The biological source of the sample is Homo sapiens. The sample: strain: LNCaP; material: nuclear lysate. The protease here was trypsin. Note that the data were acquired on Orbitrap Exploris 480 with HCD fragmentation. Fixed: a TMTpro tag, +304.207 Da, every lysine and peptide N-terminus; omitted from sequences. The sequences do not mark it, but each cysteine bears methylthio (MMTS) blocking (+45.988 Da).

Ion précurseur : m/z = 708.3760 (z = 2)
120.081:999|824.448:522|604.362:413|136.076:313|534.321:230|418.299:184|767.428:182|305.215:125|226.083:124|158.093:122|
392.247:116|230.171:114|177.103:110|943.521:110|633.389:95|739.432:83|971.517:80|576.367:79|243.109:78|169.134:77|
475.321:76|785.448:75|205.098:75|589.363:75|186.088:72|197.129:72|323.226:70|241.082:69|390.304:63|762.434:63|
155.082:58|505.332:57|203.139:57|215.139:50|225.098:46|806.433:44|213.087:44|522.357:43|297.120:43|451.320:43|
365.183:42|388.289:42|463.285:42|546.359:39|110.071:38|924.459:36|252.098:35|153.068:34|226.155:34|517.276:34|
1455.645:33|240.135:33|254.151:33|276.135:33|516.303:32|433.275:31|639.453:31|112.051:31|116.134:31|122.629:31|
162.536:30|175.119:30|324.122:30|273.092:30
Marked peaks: 203.139 is y2 +AL, 418.299 is b1 +L, 475.321 is b2 +G, 604.362 is b3 +E, 767.428 is b4 +Y, 824.448 is b5 +G, 971.517 is b6 +F, 806.433 is b5-H2O, 390.304 is a1, 576.367 is a3, 739.432 is a4, 943.521 is a6, 158.093 is internal NA-CO, 177.103 is internal GF-CO, 186.088 is internal NA, 205.098 is internal GF, 243.109 is internal QN, 276.135 is internal FQ, 120.081 is Imm-F, 136.076 is Imm-Y, 305.215 is cleaved tag
Likeliest peptide: LGEYGFQNAL, very strong
Modifications: only the fixed ones
Chemical formula: C59[13C]7H99N13[15N]2O19
Calculated mass: 1414.7417 Da
Precursor error: -3.0 ppm
Protein match: Albumin (ALB, P02769)
Taxon: Bos taurus